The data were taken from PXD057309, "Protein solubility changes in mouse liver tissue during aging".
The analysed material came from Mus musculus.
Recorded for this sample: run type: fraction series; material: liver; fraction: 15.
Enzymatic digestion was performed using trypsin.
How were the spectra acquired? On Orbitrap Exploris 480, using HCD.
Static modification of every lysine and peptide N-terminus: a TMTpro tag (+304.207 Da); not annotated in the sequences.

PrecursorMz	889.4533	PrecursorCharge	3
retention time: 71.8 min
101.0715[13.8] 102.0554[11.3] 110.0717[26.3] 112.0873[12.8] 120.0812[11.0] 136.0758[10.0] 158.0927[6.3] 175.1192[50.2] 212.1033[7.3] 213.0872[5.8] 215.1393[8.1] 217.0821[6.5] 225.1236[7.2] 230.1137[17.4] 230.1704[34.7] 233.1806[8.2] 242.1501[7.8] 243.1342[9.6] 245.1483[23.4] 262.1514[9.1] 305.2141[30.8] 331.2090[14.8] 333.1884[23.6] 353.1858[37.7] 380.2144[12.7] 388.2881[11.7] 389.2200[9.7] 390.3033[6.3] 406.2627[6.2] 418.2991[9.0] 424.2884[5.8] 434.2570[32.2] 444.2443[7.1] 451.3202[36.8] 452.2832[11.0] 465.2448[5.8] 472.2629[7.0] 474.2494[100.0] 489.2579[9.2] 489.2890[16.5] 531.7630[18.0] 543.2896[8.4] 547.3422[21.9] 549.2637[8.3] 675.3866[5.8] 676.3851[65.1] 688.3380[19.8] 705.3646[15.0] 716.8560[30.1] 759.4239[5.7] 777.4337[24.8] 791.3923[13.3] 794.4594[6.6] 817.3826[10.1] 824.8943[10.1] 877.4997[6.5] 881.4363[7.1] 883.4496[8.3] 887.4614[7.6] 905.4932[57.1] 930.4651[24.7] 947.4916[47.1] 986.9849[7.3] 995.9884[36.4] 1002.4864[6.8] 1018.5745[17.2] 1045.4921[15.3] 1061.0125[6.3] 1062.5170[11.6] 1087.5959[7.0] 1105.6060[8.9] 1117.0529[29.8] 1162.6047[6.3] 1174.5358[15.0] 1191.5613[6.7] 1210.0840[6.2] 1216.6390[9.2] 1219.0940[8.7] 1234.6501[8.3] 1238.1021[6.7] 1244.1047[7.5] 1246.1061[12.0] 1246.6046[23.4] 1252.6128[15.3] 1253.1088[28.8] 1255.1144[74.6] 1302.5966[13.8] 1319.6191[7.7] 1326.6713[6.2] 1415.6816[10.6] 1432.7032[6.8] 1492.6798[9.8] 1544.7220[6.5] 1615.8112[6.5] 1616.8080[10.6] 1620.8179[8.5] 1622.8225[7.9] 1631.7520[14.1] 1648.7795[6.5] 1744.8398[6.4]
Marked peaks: 175.12 y1+; 262.15 y2+; 333.19 y3+; 489.29 y4+; 245.15 y4++; 705.36 y6+; 353.19 y6++; 947.49 y8+; 474.25 y8++; 1062.52 y9+; 531.76 y9++; 1191.56 y10+; 1319.62 y11+; 1432.70 y12+; 716.86 y12++; 1648.78 y14+; 824.89 y14++; 881.44 y15++; 995.99 y17++; 1117.05 y19++; 434.26 b1+; 547.34 b2+; 676.39 b3+; 777.43 b4+; 905.49 b5+; 1018.57 b6+; 1105.61 b7+; 1234.65 b8+; 158.09 y1-NH3+; 472.26 y4-NH3+; 688.34 y6-NH3+; 817.38 y7-NH3+; 930.47 y8-NH3+; 465.24 y8-H2O++; 1045.49 y9-NH3+; 1174.54 y10-NH3+; 1302.60 y11-NH3+; 1415.68 y12-NH3+; 1544.72 y13-NH3+; 1631.75 y14-NH3+; 1744.84 y15-NH3+; 986.98 y17-H2O++; 759.42 b4-H2O+; 1087.60 b7-H2O+; 1216.64 b8-H2O+; 1238.10 b19-NH3++; 406.26 a1+; 877.50 a5+; 883.45 precursor-H2O+++; 212.10 internal TQ-H2O; 215.14 internal LE-CO; 217.08 internal SE; 225.12 internal LE-H2O; 230.11 internal TQ; 242.15 internal QI; 243.13 internal LE; 101.07 imm. Q; 102.06 imm. E; 112.09 imm. R-NH3; 305.21 tag ion
First choice: ELETQISELQEDLESERASR
Match probability: 0.99
Modifications: only the fixed ones
Matched intensity: 67%
Bond coverage: 17 of 19
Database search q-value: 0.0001
Source protein: Myosin-9 (Myh9, Q8VDD5)